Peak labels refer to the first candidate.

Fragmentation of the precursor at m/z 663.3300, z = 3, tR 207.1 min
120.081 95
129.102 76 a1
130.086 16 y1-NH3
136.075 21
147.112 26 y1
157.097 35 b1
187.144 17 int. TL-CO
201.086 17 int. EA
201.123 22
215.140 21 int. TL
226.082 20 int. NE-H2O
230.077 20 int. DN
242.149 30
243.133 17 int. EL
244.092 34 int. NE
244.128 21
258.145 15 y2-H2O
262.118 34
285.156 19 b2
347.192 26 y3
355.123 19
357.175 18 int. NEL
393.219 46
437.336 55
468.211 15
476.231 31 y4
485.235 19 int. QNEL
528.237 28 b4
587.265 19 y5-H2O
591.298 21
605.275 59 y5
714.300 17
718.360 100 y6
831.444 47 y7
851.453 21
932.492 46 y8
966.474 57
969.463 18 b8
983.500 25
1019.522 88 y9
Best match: [+43.0058]-LQNELDNVSTLLEEAEK - 99%
Mods: carbamylation on the N-terminus
Chemical formula: C83H138N22O34
Matched intensity: 63%
Cleavages seen: 11 of 16
Protein match: Myosin-10 (MYH10, P35580)
Protein positions: 1285-1301
Residues the ladder does not order: N3-E4, L5-V8, A15-E16

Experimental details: Sample origin: Homo sapiens. Sample details: run type: fraction series; strain: HEK293; material: cells; dose: 250 µg peptide; fraction: 01. Peptides were generated by digestion with trypsin. Fragmentation | HCD.